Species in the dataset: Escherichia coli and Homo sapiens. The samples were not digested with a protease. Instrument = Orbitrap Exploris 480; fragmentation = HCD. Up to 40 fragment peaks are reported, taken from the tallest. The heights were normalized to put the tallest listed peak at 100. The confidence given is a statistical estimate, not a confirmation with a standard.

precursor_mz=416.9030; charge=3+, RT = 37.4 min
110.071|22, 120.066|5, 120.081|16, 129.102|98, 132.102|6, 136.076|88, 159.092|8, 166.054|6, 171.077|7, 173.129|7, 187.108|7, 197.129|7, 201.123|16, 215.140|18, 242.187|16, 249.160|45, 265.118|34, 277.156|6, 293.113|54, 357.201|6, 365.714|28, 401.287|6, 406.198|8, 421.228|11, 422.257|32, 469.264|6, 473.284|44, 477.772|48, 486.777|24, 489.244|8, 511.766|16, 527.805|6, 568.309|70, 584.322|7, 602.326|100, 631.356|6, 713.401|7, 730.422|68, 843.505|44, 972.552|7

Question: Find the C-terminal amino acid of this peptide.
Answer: That is leucine or isoleucine (L/I).

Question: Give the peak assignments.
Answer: 132.102 is y1 +I, 473.284 is y4 +GRQ, 602.326 is y5 +E, 730.422 is y6 +K, 365.714 is y6^2+, 843.505 is y7 +L, 422.257 is y7^2+, 972.552 is y8 +E, 486.777 is y8^2+, 568.309 is y9^2+ +Y, 277.156 is b2 +LY, 406.198 is b3 +E, 584.322 is y5-18, 713.401 is y6-17, 357.201 is y6-17^2+, 477.772 is y8-18^2+, 249.160 is a2, 242.187 is internal LK, 265.118 is internal YE-28, 293.113 is internal YE, 136.076 is Y immonium

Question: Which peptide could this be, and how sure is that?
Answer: LYELKEGRQI - confident, 99%

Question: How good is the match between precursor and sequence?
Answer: The error is -0.2 ppm relative to the theoretical m/z of 416.9031.

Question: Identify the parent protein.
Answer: Proteasome subunit beta type-3 (PSMB3, P49720, Homo sapiens), residues 73 to 82.

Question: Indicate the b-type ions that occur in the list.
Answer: b2 and b3.

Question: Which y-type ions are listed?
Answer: y1, y4, y5, y6, y7, y8 and y9.